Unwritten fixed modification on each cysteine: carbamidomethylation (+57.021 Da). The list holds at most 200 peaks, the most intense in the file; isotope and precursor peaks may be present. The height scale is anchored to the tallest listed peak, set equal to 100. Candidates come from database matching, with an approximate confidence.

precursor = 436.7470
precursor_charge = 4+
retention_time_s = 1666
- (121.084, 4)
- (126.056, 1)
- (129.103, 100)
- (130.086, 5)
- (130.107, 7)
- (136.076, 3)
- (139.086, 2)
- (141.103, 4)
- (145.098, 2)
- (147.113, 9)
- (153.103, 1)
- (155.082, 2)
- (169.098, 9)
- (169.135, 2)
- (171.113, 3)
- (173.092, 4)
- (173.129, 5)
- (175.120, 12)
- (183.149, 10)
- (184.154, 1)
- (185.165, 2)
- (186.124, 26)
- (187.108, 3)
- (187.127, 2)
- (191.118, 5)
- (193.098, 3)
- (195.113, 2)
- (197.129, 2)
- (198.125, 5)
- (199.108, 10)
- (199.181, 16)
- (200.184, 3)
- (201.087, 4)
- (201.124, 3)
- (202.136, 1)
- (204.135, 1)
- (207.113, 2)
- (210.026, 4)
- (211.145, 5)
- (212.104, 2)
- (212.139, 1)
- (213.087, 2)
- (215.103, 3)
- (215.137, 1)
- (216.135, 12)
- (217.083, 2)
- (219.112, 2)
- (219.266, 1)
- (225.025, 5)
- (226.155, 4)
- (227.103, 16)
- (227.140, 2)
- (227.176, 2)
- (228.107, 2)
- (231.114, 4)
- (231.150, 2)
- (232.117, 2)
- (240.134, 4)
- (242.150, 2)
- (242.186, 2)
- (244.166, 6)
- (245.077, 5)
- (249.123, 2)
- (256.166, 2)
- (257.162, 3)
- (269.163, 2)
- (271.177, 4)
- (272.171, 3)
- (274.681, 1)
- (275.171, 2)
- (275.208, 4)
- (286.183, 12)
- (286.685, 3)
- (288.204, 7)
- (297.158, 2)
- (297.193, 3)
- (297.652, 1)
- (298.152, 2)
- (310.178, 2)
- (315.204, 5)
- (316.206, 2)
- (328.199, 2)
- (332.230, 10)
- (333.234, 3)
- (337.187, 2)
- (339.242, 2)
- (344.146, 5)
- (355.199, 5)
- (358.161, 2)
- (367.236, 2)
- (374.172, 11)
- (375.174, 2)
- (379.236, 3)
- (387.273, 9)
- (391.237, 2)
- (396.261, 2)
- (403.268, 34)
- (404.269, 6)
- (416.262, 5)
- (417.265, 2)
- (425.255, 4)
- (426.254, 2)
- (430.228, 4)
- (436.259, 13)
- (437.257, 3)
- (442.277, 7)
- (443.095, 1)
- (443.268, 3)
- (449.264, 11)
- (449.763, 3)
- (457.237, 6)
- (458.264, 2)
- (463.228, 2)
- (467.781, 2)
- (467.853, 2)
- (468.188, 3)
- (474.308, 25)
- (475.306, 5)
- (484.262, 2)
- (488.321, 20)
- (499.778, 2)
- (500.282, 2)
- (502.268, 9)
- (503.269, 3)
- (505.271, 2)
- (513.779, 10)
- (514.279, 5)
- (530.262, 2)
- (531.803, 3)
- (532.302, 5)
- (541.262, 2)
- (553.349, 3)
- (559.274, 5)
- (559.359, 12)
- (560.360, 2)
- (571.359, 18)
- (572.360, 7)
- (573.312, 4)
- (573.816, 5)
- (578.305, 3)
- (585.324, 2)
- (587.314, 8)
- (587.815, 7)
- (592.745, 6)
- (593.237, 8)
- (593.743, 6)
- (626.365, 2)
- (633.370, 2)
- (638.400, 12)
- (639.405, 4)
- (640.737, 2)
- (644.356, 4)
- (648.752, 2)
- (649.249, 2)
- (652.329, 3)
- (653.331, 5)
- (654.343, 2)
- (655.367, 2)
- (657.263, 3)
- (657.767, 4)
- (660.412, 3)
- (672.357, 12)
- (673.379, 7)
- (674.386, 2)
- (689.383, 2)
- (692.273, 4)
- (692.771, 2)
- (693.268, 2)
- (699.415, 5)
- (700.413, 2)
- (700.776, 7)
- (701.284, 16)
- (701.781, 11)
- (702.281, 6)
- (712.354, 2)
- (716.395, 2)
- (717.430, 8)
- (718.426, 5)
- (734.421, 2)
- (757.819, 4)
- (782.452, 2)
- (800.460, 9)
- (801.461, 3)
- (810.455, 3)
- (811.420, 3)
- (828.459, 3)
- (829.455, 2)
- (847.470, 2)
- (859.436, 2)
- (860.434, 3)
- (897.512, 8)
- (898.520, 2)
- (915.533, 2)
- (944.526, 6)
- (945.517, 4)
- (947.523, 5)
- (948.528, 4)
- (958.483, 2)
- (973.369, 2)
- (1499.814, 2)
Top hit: SKVDELKPEFPAAGKK
Probability: 0.99
Bonds covered: 14 of 15; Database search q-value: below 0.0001; From protein: Uncharacterized protein (FUG_LOCUS179154, A0A2H3H159); Location: 265-280
Assignments: 129.103 y1-H2O+, 403.268 y4+, 474.308 y5+, 571.359 y6+, 672.357 b6+, 286.183 y6++, 216.135 b2+, 374.172 int. PEF, 513.779 b9++, 332.230 y3+, 199.108 b2-NH3+, 800.460 b7+, 147.113 y1+, 502.268 int. KPEF, 897.512 b8+, 587.314 b10++, 130.107 y1-H2O+ isotope, 587.815 b10++ isotope, 572.360 y6+ isotope, 944.526 y9+, 404.269 y4+ isotope, 130.086 y1-NH3+, 315.204 b3+, 344.146 int. VDE, 355.199 int. KPE, 198.125 b2-H2O+, 514.279 b9++ isotope, 559.274 b5+, 425.255 int. PAAGK, 430.228 b4+, 275.208 y2+, 240.134 int. PAA, 503.269 int. KPEF isotope, 257.162 int. AGK, 578.305 b10-H2O++, 286.685 y6++ isotope, 297.193 b3-H2O+, 801.461 b7+ isotope, 333.234 y3+ isotope, 898.520 b8+ isotope, 847.470 y8+, 505.271 b9-NH3++, 375.174 int. PEF isotope, 328.199 int. AAGK, 337.187 int. KPE-H2O, 358.161 int. DEL, 654.343 b6-H2O+, 297.158 int. PAAG, 426.254 int. PAAGK isotope, 316.206 b3+ isotope, 339.242 int. LKP, 541.262 b5-H2O+, 202.136 y4++
Another precursor seems to contribute: GKPLPTGTATVIR (3+), giving 175.120 y1+, 186.124 b2+, 288.204 y2+, 387.273 y3+, 396.261 b4+, 488.321 y4+, 559.359 y5+, 717.430 y7+, 915.533 y9+

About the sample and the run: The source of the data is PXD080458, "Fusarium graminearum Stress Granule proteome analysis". The sample is from Fusarium graminearum. Experimental condition: extract: stress granule-enriched fraction. The proteins had been digested by trypsin. The data come from Q Exactive.